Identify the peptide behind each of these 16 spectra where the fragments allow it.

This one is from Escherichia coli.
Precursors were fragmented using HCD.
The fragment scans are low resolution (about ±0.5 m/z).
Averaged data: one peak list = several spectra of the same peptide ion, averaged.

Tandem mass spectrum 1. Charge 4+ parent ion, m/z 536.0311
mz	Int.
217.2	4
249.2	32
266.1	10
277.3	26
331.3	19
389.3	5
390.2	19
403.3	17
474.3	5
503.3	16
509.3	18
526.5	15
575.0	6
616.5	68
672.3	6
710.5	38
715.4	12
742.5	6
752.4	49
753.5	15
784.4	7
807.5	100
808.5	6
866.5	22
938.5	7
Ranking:
- YLLLQQFSNPANPEIHEK | 90%
Peak annotations: 249.2 a2; 277.3 b2; 390.2 b3; 503.3 b4; 526.5 y4; 575.0 y10^2; 742.5 b6-NH3; 752.4 y6; 753.5 y6+i; 866.5 y7

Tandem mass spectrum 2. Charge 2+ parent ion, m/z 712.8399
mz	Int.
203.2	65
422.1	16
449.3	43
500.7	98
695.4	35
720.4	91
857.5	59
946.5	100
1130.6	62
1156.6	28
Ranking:
- TETM[Oxidation]ILRDPFDA | 90%
Peak annotations: 203.2 a2; 422.1 b7-H2O^2; 449.3 y4; 720.4 y6; 946.5 y8

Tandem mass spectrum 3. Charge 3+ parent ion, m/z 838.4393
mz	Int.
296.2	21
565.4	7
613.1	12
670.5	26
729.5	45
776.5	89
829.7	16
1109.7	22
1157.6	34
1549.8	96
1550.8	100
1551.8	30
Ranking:
- VTLDTATYVPIDDDHKWVVLGR | 60%
- anything else | 40%
Peak annotations: 296.2 b3-H2O; 613.1 y10^2; 670.5 y11^2; 729.5 y6; 1109.7 y9; 1549.8 y13; 1550.8 y13+i

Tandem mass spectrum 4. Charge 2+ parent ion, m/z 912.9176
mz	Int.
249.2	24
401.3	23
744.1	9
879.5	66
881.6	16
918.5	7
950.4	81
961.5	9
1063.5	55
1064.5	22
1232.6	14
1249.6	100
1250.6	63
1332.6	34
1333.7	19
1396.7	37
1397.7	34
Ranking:
- VTDIM[Oxidation]GEIASASDEQSR | 90%
Peak annotations: 401.3 a4; 879.5 y8; 918.5 a9; 950.4 y9; 1063.5 y10; 1064.5 y10+i; 1232.6 y12-NH3; 1249.6 y12; 1250.6 y12+i; 1396.7 y13; 1397.7 y13+i

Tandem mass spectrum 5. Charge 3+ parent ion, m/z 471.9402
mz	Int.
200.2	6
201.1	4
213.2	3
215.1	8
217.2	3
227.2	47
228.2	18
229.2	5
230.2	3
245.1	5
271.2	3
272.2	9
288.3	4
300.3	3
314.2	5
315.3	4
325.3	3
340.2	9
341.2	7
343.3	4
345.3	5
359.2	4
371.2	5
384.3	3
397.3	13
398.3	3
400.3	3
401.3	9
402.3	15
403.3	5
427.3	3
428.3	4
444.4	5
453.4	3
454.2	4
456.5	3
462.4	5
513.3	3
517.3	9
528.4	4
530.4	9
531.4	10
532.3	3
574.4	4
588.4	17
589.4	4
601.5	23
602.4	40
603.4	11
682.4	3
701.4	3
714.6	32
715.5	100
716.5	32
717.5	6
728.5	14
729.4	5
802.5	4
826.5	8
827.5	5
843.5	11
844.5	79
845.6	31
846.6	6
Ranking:
- SALVIQTLAN[Deamidated]GAVR | 90%
Peak annotations: 272.2 b3; 345.3 y3; 371.2 b4; 384.3 y4-H2O; 402.3 y4; 403.3 y4+i; 517.3 y5; 588.4 y6; 589.4 y6+i; 701.4 y7; 802.5 y8; 826.5 b8; 827.5 b8+i

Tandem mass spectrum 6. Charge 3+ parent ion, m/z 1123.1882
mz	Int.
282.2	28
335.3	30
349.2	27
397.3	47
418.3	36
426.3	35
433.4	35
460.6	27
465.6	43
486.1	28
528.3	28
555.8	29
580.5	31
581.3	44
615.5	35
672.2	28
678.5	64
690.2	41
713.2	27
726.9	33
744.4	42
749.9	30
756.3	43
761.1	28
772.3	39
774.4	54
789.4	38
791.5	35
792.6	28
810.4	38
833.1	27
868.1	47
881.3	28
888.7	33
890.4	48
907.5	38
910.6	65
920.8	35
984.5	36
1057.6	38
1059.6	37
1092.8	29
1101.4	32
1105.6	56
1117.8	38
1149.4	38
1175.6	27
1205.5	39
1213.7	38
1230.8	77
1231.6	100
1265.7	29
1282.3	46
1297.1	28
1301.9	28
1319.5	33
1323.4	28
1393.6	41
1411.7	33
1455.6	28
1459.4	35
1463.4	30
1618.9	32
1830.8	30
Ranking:
- YTN[Deamidated]GGLTVTPGIGVQWNSENQNEYYYGVSR | 45%
- YTNGGLTVTPGIGVQWNSEN[Deamidated]QNEYYYGVSR | 30%
- YTNGGLTVTPGIGVQWNSENQN[Deamidated]EYYYGVSR | 15%
- anything else | 10%
Peak annotations (top candidate): 418.3 y4; 581.3 y5; 744.4 y6; 789.4 b8-H2O; 890.4 b9-H2O or y7-NH3; 907.5 y7; 1175.6 b12; 1230.8 y21^2

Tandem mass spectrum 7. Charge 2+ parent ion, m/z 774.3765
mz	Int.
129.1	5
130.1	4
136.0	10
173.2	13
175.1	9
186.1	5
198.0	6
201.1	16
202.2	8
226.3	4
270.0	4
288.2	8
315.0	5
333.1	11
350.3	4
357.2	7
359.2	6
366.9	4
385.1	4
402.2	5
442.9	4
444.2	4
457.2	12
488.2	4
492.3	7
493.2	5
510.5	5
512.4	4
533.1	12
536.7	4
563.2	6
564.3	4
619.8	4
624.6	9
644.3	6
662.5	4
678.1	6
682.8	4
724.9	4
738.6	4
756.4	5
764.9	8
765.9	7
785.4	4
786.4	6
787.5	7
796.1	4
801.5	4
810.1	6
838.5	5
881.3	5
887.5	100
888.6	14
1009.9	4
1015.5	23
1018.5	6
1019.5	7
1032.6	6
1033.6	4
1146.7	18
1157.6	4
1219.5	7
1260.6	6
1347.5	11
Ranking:
- SLSNMQPQVAMWR | 99%
Peak annotations: 173.2 a2; 175.1 y1; 201.1 b2; 270.0 b3-H2O; 288.2 b3; 385.1 b4-NH3; 402.2 b4; 444.2 y7^2; 492.3 y3; 533.1 b5; 563.2 y4; 662.5 y5; 887.5 y7; 888.6 y7+i; 1015.5 y8; 1146.7 y9; 1260.6 y10; 1347.5 y11

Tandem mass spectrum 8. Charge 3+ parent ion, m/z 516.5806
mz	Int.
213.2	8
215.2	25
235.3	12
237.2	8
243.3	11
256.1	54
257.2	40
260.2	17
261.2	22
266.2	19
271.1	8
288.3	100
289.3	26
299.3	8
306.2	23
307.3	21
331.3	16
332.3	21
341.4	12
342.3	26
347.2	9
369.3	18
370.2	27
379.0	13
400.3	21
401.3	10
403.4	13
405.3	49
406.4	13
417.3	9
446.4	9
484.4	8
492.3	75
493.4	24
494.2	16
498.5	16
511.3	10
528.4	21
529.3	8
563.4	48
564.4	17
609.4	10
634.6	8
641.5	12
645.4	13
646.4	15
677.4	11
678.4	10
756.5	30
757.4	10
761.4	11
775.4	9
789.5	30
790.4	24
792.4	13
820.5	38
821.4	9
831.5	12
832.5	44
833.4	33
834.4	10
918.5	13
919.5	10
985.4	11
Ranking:
- YVHQLDNN[Deamidated]ASVMR | 65%
- YVHQLDN[Deamidated]NASVMR | 35%
Peak annotations (top candidate): 235.3 a2; 288.3 y2-H2O; 306.2 y2; 379.0 b6^2; 400.3 b3; 405.3 y3; 406.4 y3+i; 484.4 b8-H2O^2; 492.3 y4; 528.4 b4; 529.3 b4+i; 563.4 y5; 564.4 y5+i; 634.6 y11-H2O^2; 641.5 b5; 756.5 b6; 757.4 b6+i; 792.4 y7

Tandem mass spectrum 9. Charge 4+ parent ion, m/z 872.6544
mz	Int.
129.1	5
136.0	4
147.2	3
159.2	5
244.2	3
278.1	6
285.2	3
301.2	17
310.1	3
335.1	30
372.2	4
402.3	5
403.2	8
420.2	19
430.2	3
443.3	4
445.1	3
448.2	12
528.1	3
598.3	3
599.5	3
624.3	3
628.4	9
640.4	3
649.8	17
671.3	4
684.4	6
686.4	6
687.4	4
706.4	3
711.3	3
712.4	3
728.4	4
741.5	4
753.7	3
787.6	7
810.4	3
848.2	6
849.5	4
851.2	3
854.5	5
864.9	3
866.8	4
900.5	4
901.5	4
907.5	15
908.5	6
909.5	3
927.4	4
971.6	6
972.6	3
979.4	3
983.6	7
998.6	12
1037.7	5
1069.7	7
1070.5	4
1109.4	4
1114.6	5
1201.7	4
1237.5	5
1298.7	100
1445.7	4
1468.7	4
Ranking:
- SQGNMAVTYKPLSDSDWQELGASDPGLASGDYK | 90%
Peak annotations: 129.1 y1-H2O; 136.0 imm Y; 147.2 y1; 159.2 imm W; 285.2 y5^2; 310.1 y2; 640.4 y6; 671.3 b7-NH3; 810.4 y8; 907.5 y9; 908.5 y9+i; 998.6 y19^2; 1069.7 b19^2; 1109.4 y11; 1237.5 y13

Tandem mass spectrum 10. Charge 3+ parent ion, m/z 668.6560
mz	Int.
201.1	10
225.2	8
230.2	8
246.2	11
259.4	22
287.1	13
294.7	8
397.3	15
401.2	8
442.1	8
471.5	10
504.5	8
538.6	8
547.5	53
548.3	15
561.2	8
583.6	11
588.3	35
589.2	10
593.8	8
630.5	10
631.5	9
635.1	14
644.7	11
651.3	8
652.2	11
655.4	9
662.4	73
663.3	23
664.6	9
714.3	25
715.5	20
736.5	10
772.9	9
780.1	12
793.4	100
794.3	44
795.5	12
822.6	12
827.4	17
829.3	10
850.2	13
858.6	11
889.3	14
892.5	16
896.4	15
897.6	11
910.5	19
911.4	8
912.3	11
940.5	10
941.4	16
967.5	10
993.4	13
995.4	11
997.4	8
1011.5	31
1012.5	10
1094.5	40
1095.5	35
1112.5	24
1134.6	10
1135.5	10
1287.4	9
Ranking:
- VVGDHMGMLATVMN[Deamidated]GLAMR | 90%
Peak annotations: 397.3 y7^2; 547.5 y5; 548.3 y5+i; 662.4 y6; 663.3 y6+i; 793.4 y7; 794.3 y7+i; 827.4 b8; 850.2 b17^2; 892.5 y8; 940.5 b9; 993.4 y9; 1011.5 b10; 1012.5 b10+i; 1094.5 b11-H2O; 1095.5 b11-H2O+i; 1112.5 b11

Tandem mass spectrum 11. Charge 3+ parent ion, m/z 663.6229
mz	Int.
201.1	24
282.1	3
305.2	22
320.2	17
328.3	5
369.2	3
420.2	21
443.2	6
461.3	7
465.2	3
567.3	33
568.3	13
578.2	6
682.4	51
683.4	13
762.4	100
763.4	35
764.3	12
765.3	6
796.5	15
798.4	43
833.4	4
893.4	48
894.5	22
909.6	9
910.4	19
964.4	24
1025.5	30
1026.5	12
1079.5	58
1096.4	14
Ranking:
- YRPETDMADLDN[Deamidated]FDSAK | 99%
Peak annotations: 201.1 y2-NH3; 305.2 y3; 320.2 b2; 420.2 y4; 567.3 y5; 568.3 y5+i; 682.4 y6; 683.4 y6+i; 762.4 b6; 763.4 b6+i; 893.4 b7; 894.5 b7+i; 910.4 y8; 964.4 b8; 1025.5 y9; 1026.5 y9+i; 1079.5 b9; 1096.4 y10

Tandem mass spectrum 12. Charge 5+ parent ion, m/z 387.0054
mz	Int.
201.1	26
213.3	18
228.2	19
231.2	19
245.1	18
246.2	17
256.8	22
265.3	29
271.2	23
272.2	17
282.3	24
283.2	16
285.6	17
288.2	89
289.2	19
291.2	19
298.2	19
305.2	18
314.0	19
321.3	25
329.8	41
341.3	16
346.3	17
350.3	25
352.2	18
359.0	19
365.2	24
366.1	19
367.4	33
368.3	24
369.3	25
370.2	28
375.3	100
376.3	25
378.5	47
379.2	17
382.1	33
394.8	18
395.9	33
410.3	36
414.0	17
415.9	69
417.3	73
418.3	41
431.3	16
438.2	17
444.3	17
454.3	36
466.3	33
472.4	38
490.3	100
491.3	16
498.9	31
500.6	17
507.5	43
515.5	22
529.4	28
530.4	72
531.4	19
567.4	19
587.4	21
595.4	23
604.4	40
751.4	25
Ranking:
- VTEHHETPGLGDKIELR | 99%
Peak annotations: 201.1 b2; 271.2 y2-NH3; 288.2 y2; 367.4 b6^2; 415.9 y7^2; 417.3 y3; 466.3 b8^2; 472.4 y8^2; 530.4 y4; 531.4 y4+i; 604.4 b5

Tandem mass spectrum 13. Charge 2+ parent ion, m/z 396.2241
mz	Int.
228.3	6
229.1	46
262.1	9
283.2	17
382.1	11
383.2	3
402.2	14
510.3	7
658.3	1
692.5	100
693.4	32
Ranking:
- VFNGGAVK | 60%
- anything else | 40%
Peak annotations: 228.3 y2-H2O; 229.1 b2-H2O; 692.5 y7; 693.4 y7+i

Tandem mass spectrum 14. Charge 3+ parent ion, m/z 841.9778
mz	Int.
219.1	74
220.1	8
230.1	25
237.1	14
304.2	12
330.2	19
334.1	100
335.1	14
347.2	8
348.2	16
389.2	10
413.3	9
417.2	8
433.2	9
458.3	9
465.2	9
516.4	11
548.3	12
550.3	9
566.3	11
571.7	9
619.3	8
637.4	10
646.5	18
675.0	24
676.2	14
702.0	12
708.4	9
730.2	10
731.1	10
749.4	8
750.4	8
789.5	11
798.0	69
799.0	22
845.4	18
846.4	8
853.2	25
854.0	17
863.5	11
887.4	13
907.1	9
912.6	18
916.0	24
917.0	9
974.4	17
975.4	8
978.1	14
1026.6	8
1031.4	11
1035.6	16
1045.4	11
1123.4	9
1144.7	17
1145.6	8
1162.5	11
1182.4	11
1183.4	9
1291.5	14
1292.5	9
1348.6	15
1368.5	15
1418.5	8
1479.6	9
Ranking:
- SMDMTQPEGEHSAHEGMEGMDMS | 90%
Peak annotations: 219.1 b2; 237.1 y2; 334.1 b3; 465.2 b4; 548.3 b5-H2O; 566.3 b5; 731.1 y20^3; 907.1 y17-H2O^2; 916.0 y17^2; 1123.4 y10; 1144.7 b21^2 or y21-H2O^2; 1418.5 y13

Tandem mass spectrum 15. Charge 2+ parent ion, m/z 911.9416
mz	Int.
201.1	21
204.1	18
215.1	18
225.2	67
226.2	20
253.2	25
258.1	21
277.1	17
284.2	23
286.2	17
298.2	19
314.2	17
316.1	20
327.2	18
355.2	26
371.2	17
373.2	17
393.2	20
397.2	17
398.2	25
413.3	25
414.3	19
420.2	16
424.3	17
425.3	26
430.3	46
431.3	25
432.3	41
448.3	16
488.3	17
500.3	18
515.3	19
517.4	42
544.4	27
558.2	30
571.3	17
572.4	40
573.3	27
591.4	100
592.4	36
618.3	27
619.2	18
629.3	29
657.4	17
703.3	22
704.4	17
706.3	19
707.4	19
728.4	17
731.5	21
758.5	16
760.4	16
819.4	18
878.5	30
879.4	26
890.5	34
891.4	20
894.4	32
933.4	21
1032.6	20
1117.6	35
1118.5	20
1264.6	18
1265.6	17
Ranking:
- WEDQFNLALDPFTAR | 99%
Peak annotations: 298.2 b2-H2O; 316.1 b2; 591.4 y5; 592.4 y5+i; 706.3 b5 or y6; 819.4 y7; 890.5 y8; 891.4 y8+i; 933.4 b7; 1117.6 y10 or b9; 1264.6 y11; 1265.6 y11+i

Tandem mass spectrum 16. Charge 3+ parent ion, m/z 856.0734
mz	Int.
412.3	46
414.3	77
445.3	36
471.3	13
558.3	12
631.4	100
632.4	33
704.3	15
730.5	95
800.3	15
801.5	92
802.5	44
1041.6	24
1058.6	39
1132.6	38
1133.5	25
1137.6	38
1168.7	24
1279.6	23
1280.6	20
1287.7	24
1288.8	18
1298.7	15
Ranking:
- SGPVAQYGDQEFTGAEQAVADINAK | 90%
Peak annotations: 412.3 b5; 445.3 y4; 631.4 y6; 632.4 y6+i; 730.5 y7; 801.5 y8; 802.5 y8+i; 1041.6 y10-NH3; 1058.6 y10; 1132.6 b11; 1133.5 b11+i; 1168.7 y12-H2O; 1279.6 b12; 1280.6 b12+i; 1287.7 y13; 1288.8 y13+i